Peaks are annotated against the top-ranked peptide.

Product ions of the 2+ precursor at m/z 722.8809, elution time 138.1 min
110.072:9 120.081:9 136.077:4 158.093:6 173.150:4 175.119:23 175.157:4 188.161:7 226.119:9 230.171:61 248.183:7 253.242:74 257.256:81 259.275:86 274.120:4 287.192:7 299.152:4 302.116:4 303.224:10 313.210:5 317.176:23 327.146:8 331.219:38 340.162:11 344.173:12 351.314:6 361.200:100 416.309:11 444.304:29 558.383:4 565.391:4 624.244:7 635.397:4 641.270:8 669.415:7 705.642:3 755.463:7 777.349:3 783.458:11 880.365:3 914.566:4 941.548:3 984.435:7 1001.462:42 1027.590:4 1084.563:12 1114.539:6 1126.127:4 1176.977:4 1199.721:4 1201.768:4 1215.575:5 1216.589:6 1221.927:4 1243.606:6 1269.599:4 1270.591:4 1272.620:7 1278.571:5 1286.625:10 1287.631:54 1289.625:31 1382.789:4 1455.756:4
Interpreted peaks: 175.12 is y1 +R | 361.20 is y2 +W | 1001.46 is y7 | 1114.54 is y8 +L | 331.22 is b1 +[+229.1629]-T | 444.30 is b2 +L | 669.42 is b4 +PQ | 783.46 is b5 +N | 1084.56 is b7 +WD | 158.09 is y1-NH3 | 344.17 is y2-NH3 | 984.44 is y7-NH3 | 303.22 is a1 | 416.31 is a2 | 755.46 is a5 | 340.16 is internal PQN | 641.27 is internal PQNWD | 230.17 is whole tag
Suggested sequence: [+229.1629]-TLPQNWDWR (very high)
Formula: C64[13C]4H98N17[15N]O17 | Calculated mass: 1443.7462 Da | Mass error: +0.7 ppm | Matched intensity: 42% | Source protein: cathepsin X (MGAL_10B028972, A0A8B6GVJ2) | Organism: Mytilus galloprovincialis | Neutral mass: 1443.747 Da | Order taken from the database: P3-Q4, W6-D7

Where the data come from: The sample was prepared from Mytilus galloprovincialis. Experimental condition: run type: fraction series; material: gills; mixed conditions: control, solvent control (acetone) and TDCPP 10 µg/L at 7 and 28 days; extract: high pH reversed-phase peptide fraction; fraction: fraction 7. The protein sample was treated with trypsin for digestion. Measured on LTQ Orbitrap Elite.